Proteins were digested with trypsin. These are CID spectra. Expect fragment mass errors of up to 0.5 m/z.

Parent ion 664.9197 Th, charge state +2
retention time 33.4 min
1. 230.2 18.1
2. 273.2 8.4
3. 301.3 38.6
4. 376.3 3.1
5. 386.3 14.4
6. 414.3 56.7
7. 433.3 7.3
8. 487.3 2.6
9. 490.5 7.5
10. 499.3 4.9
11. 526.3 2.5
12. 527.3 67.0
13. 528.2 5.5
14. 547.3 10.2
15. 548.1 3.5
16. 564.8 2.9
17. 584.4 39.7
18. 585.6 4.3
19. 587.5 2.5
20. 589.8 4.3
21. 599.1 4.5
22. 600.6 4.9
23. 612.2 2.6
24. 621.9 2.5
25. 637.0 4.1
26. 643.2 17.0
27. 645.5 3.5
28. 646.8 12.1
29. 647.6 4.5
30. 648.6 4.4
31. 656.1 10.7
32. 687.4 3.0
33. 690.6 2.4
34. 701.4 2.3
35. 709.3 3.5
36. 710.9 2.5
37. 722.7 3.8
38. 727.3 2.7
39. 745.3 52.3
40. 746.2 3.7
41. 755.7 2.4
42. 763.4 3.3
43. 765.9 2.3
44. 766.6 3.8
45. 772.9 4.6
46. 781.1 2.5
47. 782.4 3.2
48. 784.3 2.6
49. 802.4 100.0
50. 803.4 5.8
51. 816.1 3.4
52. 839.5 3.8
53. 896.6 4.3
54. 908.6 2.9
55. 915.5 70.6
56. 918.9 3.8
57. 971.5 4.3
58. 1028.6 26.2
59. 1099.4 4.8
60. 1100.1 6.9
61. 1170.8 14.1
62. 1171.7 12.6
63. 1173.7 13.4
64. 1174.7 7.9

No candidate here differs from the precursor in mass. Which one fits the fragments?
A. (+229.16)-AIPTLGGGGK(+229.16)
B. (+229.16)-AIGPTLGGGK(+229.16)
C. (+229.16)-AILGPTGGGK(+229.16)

Answer: C, (+229.16)-AILGPTGGGK(+229.16). The b and y ion matches total 12 for A, 11 for B and 16 for C.

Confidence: 0.99
Fragment annotation: 376.3 (y1) | 433.3 (y2) | 547.3 (y4) | 745.3 (y6) | 802.4 (y7) | 915.5 (y8) | 1028.6 (y9) | 301.3 (b1) | 414.3 (b2) | 527.3 (b3) | 584.4 (b4) | 782.4 (b6) | 839.5 (b7) | 896.6 (b8) | 727.3 (y6-H2O) | 273.2 (a1) | 386.3 (a2) | 499.3 (a3) | 656.1 (p-H2O^2+) | 528.2 (b3 isotope) | 585.6 (b4 isotope) | 746.2 (y6 isotope) | 803.4 (y7 isotope)